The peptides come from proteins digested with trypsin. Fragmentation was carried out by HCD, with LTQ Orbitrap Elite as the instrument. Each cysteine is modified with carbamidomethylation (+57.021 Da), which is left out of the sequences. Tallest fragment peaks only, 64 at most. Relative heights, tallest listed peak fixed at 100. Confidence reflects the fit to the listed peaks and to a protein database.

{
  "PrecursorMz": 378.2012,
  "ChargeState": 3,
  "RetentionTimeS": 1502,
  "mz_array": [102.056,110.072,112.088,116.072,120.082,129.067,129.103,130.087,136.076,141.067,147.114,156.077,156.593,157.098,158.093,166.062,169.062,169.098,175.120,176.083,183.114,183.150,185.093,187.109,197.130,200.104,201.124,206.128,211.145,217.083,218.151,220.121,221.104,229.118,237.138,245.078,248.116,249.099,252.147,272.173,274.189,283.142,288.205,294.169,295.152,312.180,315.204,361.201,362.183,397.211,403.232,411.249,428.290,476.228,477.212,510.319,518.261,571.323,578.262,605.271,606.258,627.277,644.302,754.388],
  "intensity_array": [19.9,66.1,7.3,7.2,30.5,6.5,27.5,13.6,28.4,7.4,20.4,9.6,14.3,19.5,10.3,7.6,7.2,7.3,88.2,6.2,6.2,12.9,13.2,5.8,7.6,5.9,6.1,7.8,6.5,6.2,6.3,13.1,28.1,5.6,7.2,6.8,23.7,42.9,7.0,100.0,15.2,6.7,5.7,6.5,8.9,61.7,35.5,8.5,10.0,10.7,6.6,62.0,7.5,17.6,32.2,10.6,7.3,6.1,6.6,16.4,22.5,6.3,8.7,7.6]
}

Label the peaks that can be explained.
175.120 = y1; 312.180 = y2; 156.593 = y2 2+; 411.249 = y3; 206.128 = y3 2+; 510.319 = y4; 754.388 = y6; 158.093 = y1-NH3; 294.169 = y2-H2O; 295.152 = y2-NH3; 248.116 = b2-H2O; 249.099 = b2-NH3; 361.201 = b3-H2O; 362.183 = b3-NH3; 476.228 = b4-H2O; 477.212 = b4-NH3; 605.271 = b5-H2O; 606.258 = b5-NH3; 201.124 = LD-CO internal; 217.083 = DE-CO internal; 229.118 = LD internal; 237.138 = VH internal; 245.078 = DE internal; 102.056 = imm E; 110.072 = imm H; 112.088 = imm R-NH3

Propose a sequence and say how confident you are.
QHLDEVVHR
P(correct): 0.99
Other candidates: none

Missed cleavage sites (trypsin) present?
Missed cleavages: none.

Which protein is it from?
Amidophosphoribosyltransferase (ADE4, A0A1D8PE37), residues 116 to 124.

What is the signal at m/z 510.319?
m/z: 510.319 | Ion: y4 | Description: the last 4 residues (VVHR), charge 1+

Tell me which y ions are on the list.
y1, y2, y3, y4 and y6.